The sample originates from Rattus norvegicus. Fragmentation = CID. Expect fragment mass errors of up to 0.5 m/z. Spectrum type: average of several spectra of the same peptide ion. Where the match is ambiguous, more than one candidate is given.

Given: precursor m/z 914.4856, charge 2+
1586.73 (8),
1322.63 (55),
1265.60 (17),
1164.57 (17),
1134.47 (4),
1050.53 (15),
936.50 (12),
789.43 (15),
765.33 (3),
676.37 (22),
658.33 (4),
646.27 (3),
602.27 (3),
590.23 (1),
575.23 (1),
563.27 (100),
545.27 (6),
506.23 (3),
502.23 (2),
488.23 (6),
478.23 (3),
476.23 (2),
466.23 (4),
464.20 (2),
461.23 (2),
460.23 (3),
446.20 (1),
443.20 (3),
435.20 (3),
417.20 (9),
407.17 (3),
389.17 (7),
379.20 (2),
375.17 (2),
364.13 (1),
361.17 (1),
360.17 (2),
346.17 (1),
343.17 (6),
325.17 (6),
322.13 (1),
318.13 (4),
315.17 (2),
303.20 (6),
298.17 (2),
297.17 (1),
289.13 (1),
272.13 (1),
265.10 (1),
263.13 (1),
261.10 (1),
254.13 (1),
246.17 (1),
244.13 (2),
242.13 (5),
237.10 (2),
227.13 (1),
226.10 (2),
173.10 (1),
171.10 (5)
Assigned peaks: 246.17 y2, 303.20 y3, 466.23 y4, 676.37 y6, 789.43 y7, 936.50 y8, 1050.53 y9, 1164.57 y10, 1322.63 y12, 1586.73 y14, 171.10 b2, 242.13 b3, 343.17 b4, 506.23 b5, 658.33 y6-H2O, 325.17 b4-H2O, 488.23 b5-H2O, 646.27 b7-H2O, 1134.47 b11-H2O, 478.23 a5, 563.27 y5 or b6, 1265.60 y11 or b12
Interpretation: VAATYGTNNFLLPYGVK
Confidence: very strong, 99%
Mods: none
Elemental formula: C86H130N20O24
Theoretical neutral mass: 1826.9567 Da
Explained intensity: 78%
Protein: Type 2 lactosamine alpha-2,3-sialyltransferase (St3gal6, P61943)
Location: 72-88
Order not shown by the fragments: V1-A2, G6-T7, L12-P13, V16-K17